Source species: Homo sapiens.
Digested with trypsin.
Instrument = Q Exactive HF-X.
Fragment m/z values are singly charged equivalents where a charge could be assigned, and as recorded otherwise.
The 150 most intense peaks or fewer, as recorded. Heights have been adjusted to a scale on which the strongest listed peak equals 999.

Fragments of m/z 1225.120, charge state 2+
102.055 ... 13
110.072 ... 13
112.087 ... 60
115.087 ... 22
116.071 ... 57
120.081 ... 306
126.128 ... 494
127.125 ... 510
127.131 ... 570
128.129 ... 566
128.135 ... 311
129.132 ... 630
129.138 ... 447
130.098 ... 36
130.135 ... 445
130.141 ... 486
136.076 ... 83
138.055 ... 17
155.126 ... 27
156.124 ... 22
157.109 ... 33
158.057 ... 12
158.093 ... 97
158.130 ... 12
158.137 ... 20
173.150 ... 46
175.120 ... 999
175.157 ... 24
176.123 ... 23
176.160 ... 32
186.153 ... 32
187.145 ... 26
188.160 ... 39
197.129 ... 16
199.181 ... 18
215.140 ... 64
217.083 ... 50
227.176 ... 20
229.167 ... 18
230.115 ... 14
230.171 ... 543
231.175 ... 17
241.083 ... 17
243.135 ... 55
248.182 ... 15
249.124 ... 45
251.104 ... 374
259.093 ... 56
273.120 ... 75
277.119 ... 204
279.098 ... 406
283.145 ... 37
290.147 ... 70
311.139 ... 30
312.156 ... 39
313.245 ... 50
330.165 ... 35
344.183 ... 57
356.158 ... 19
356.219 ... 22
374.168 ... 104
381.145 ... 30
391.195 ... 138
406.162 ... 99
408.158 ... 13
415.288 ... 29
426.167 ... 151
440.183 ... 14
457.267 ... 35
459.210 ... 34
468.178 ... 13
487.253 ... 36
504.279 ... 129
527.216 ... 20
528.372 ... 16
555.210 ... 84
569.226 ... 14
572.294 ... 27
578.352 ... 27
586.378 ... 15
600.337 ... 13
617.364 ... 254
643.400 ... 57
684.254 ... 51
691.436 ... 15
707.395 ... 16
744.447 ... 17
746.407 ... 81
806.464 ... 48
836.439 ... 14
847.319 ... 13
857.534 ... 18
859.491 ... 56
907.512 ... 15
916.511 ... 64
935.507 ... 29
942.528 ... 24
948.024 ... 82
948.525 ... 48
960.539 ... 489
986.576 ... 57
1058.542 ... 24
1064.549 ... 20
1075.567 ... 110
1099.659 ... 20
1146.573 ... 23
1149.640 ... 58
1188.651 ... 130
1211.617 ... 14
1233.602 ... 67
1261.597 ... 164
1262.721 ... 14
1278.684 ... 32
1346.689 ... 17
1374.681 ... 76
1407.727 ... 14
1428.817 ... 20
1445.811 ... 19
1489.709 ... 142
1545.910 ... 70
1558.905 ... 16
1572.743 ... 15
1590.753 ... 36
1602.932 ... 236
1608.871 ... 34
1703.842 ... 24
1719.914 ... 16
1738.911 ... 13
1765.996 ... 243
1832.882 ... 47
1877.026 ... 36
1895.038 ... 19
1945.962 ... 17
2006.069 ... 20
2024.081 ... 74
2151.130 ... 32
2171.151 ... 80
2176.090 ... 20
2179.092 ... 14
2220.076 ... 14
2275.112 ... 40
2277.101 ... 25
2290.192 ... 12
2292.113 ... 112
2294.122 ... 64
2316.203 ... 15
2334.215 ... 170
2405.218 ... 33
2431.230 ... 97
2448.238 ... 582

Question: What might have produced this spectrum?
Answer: DYFEEYGK(tmt)IDTIEIITDR
Reliability: confident, 99%
Alternatives: none in contention

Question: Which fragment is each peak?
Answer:
102.055,E immonium
112.087,R-NH3 immonium
120.081,F immonium
126.128,reporter
127.125,reporter
127.131,reporter
128.129,reporter
128.135,reporter
129.132,reporter
129.138,reporter
130.135,reporter
130.141,reporter
136.076,Y immonium
157.109,y1-H2O
158.093,y1-NH3
175.120,y1
176.123,y1 isotope
187.145,internal TI-CO
197.129,internal TI-H2O
199.181,internal II-CO
215.140,internal TI
217.083,internal DT
227.176,internal II
230.171,intact tag
231.175,intact tag isotope
241.083,internal EE-H2O
243.135,internal IE
249.124,internal FE-CO
251.104,a2
259.093,internal EE
273.120,y2-NH3
277.119,internal FE
279.098,b2
283.145,internal YF-CO
290.147,y2
311.139,internal YF
312.156,internal IDT-H2O
330.165,internal IDT
344.183,internal TIE
356.219,internal IEI
374.168,y3-NH3
391.195,y3
406.162,internal FEE
408.158,b3-H2O
415.288,internal GK(tmt)
426.167,b3
440.183,internal YFE
457.267,internal TIEI
459.210,internal DTIE
487.253,y4-NH3
504.279,y4
527.216,a4
528.372,internal GK(tmt)I
555.210,b4
569.226,internal YFEE
578.352,internal YGK(tmt)
586.378,internal K(tmt)ID
600.337,y5-NH3
617.364,y5
643.400,internal GK(tmt)ID
684.254,b5
691.436,internal YGK(tmt)I
707.395,internal EYGK(tmt)
746.407,y6
847.319,b6
859.491,y7
942.528,y8-H2O
948.024,y14++
948.525,y14++ isotope
960.539,y8
1058.542,y9-NH3
1075.567,y9
1188.651,y10
1233.602,a8
1261.597,b8
1346.689,a9
1374.681,b9
1489.709,b10
1545.910,y11
1572.743,b11-H2O
1590.753,b11
1602.932,y12
1703.842,b12
1765.996,y13
1832.882,b13
1877.026,y14-H2O
1895.038,y14
1945.962,b14
2006.069,y15-H2O
2024.081,y15
2171.151,y16
2275.112,b17
2316.203,y17-H2O
2334.215,y17

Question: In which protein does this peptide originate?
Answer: Heterogeneous nuclear ribonucleoproteins A2/B1 (HNRNPA2B1, P22626), residues 130 to 147.